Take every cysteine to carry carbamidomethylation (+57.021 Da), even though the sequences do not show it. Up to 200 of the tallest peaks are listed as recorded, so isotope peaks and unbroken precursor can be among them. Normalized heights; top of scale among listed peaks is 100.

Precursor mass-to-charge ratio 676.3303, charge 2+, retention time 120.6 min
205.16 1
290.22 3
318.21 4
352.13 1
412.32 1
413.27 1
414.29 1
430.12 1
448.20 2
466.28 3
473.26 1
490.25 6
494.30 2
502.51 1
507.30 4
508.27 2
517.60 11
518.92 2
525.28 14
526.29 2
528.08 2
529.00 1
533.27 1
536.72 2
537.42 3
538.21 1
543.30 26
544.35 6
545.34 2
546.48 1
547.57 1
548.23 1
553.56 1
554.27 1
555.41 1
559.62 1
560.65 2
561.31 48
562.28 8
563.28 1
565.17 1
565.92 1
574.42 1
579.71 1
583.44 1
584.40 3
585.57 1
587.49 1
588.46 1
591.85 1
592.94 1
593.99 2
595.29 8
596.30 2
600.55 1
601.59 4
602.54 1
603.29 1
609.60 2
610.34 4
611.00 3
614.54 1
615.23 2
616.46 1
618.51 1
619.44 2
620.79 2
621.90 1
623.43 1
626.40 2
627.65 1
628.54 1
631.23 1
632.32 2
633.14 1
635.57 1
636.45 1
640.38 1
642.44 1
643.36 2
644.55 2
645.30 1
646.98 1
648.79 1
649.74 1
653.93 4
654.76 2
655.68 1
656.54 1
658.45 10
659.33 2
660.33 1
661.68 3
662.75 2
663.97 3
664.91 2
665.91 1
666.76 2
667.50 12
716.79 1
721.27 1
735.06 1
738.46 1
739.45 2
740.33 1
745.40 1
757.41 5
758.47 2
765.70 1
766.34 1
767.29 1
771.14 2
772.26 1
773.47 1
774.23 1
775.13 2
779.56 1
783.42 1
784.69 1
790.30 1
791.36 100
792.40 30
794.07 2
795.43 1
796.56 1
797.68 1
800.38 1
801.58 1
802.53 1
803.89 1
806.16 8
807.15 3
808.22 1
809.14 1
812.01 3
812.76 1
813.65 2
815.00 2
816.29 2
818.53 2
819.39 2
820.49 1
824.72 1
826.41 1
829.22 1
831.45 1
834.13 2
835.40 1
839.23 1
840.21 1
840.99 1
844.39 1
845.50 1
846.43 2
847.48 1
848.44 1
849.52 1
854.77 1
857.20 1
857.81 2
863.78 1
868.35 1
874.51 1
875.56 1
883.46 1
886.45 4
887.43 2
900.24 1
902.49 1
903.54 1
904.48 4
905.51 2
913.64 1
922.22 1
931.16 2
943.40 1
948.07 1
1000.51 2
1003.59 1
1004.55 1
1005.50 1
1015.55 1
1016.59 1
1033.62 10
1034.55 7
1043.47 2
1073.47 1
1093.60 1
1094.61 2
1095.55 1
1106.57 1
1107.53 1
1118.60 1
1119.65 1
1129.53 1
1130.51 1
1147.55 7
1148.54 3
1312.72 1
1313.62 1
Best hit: TTGSTLPVEGGFW (confident)
Formula: C62H90N14O20
Theoretical neutral mass: 1350.6456 Da
Matched intensity: 48%
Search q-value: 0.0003
Residues whose order the peaks leave open: T1-T5, G10-F12
Explained peaks: y7 791.36, b6 561.31, y7 13C 792.40, b6-18 543.30, precursor-18^2+ 667.50, b7 658.45, b6 13C 562.28, y5 595.29, b12 1147.55, b6-18 13C 544.35, b8 757.41, y8 904.48, y4 466.28, b12 13C 1148.54, b8 13C 758.47, b7 13C 659.33, y5 13C 596.30, y8 13C 905.51

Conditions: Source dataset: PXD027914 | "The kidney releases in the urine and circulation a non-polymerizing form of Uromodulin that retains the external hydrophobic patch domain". Source species: Homo sapiens. Recorded for this sample: method: Orbitrap Fusion Lumos, chymotrypsin digest, CID. Digested with chymotrypsin. Acquired with CID fragmentation. Fragment m/z values are accurate only to about 0.5.